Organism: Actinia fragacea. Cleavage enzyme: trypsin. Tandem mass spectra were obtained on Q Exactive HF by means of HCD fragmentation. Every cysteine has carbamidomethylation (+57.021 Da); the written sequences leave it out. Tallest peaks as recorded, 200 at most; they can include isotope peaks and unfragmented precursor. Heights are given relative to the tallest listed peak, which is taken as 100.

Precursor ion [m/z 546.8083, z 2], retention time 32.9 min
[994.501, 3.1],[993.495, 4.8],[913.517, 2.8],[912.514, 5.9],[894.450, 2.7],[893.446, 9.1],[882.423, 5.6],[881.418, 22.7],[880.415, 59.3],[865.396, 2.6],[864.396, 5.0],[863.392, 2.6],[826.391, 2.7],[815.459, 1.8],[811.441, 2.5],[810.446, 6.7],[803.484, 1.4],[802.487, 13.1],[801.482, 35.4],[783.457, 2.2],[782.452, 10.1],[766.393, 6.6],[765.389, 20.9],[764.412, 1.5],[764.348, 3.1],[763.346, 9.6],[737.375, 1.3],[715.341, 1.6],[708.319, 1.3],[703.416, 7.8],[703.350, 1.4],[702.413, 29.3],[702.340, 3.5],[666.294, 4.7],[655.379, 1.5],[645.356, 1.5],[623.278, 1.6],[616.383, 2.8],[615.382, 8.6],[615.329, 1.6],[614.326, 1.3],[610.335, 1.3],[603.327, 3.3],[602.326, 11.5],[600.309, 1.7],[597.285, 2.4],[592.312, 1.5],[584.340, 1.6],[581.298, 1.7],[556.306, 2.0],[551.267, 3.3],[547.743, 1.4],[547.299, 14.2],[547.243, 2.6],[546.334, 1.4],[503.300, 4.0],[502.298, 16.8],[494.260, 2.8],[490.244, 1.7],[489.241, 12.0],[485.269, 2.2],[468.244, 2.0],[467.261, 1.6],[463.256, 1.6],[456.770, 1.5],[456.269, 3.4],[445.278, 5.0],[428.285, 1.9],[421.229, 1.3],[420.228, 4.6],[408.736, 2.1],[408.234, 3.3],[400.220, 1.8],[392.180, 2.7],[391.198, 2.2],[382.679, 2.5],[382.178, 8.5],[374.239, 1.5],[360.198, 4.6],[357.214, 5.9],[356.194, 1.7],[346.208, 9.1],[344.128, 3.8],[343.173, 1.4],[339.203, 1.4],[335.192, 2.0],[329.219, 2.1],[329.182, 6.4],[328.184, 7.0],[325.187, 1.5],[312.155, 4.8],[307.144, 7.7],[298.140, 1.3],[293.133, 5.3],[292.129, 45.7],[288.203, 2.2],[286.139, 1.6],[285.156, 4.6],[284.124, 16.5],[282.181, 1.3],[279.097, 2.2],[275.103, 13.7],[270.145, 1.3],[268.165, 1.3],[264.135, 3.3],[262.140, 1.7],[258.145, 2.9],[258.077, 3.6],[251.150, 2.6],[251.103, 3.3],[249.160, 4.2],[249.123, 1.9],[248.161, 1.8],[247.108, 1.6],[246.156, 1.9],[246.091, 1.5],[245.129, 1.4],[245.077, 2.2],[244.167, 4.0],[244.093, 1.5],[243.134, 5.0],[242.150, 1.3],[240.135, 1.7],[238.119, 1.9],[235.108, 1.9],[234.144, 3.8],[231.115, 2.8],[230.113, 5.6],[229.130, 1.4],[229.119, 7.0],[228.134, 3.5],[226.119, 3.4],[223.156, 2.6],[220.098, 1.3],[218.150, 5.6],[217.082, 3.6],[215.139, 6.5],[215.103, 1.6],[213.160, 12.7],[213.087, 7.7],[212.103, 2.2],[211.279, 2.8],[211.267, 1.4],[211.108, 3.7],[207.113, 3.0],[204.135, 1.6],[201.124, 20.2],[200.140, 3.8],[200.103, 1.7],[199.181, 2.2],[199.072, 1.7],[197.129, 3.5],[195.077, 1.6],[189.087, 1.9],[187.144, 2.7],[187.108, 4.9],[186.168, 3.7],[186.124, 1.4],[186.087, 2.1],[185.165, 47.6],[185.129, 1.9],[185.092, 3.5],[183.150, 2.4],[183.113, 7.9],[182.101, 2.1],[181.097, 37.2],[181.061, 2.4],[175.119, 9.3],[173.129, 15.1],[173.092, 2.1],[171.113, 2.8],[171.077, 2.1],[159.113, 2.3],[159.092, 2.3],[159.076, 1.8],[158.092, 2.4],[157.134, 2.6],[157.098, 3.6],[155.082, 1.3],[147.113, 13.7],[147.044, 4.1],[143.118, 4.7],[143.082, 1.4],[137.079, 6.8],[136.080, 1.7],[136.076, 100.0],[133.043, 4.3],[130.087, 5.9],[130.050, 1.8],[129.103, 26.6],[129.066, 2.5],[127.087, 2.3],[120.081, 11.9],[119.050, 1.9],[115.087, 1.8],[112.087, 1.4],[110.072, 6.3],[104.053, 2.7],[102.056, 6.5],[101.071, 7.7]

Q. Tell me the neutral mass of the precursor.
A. In daltons, 1091.602, from (m/z − 1.00728) × 2.

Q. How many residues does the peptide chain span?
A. A total of 10 residues.

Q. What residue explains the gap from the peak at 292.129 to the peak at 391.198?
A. gap=99.069; residue=valine (V); residue mass=99.068

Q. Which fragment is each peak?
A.
101.07: immonium Q
129.10: y1-H2O
130.09: y1-NH3
136.08: immonium Y
137.08: immonium Y isotope
147.11: y1
200.14: y2-H2O
201.12: y2-NH3
218.15: y2
240.14: internal-SLG-H2O
258.15: internal-SLG
264.14: a2
275.10: b2-NH3
285.16: internal-GVQ
292.13: b2
293.13: b2 isotope
329.18: y3-NH3
346.21: y3
356.19: internal-GVQA
357.21: internal-VSLG
391.20: b3
445.28: y4
456.27: y9-H2O²⁺
456.77: y9-H2O²⁺ isotope
485.27: y5-NH3
502.30: y5
503.30: y5 isotope
615.38: y6
616.38: y6 isotope
702.41: y7
703.42: y7 isotope
801.48: y8
802.49: y8 isotope
803.48: y8 2nd isotope
912.51: y9-NH3
913.52: y9-NH3 isotope

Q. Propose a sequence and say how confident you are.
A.
- YQVSLGVQAK: near certain